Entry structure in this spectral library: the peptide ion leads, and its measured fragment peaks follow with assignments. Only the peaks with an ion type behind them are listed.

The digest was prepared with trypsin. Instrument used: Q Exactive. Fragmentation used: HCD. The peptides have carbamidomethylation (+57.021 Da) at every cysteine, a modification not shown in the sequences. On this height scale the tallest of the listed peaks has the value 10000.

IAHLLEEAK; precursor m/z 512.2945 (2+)
86.097 | 10000 imm(L/I); 110.072 | 8511 imm(H); 420.234 | 5825 y7²⁺; 129.102 | 5469 y1-H2O;
322.187 | 4534 b3; 84.081 | 4189 imm(K-NH3); 218.150 | 4146 y2; 147.113 | 3916 y1;
130.086 | 2532 y1-NH3; 251.150 | 2192 int HL; 589.319 | 2114 y5; 209.103 | 1880 int AH;
157.133 | 1859 a2; 223.155 | 1564 int HL-CO; 702.402 | 1516 y6; 455.752 | 1393 y8²⁺;
102.055 | 1002 imm(E); 435.271 | 922 b4; 329.181 | 858 y3-H2O; 185.128 | 834 b2;
200.139 | 756 y2-H2O; 304.177 | 692 b3-H2O; 84.045 | 663 imm(E-H2O); 347.192 | 565 y3;
476.234 | 561 y4
Reliability: near certain

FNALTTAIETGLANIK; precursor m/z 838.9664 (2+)
262.118 | 10000 b2; 333.155 | 8423 b3; 120.081 | 7437 imm(F); 129.102 | 3220 y1-H2O;
1231.688 | 2900 y12; 1130.641 | 2756 y11; 958.555 | 2659 y9; 845.474 | 2125 y8;
147.113 | 1886 y1; 716.429 | 1836 y7; 1029.593 | 1836 y10; 445.277 | 1830 y4;
374.240 | 1617 y3; 615.382 | 1464 y6; 245.092 | 1365 b2-NH3; 186.087 | 1354 int NA;
299.171 | 1324 int NAL; 215.139 | 1226 int LT; 260.197 | 1176 y2; 130.086 | 928 y1-NH3;
187.144 | 880 int LT-CO; 171.113 | 832 int GL; 197.128 | 817 int LT-H2O
Reliability: near certain